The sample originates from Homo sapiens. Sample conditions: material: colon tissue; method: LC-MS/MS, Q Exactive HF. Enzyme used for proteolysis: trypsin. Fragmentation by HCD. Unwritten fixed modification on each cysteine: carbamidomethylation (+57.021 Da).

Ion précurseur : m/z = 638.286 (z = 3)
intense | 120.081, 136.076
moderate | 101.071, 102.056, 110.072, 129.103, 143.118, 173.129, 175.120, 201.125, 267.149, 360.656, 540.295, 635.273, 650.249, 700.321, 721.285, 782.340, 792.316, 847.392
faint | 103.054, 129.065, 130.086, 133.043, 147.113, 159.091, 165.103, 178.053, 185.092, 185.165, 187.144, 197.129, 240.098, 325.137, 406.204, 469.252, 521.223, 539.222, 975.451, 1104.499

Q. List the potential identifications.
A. QSADHQAAEQFCAFFR, very strong

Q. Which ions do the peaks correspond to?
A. 175.120 is y1+; 469.252 is y3+; 540.295 is y4+; 700.321 is y5+; 847.392 is y6+; 975.451 is y7+; 1104.499 is y8+; 539.222 is b5+; 650.249 is b6-NH3+; 325.137 is b6-H2O++; 721.285 is b7-NH3+; 360.656 is b7-H2O++; 101.071 is a1+; 102.056 is Imm-E; 110.072 is Imm-H; 120.081 is Imm-F; 133.043 is Imm-C(cam)

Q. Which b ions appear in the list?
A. b5.

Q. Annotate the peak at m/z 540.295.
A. The ion y4+ gives the peak at m/z 540.295; it corresponds to the last 4 residues (AFFR), charge 1+.

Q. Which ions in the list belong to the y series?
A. y1, y3, y4, y5, y6, y7 and y8.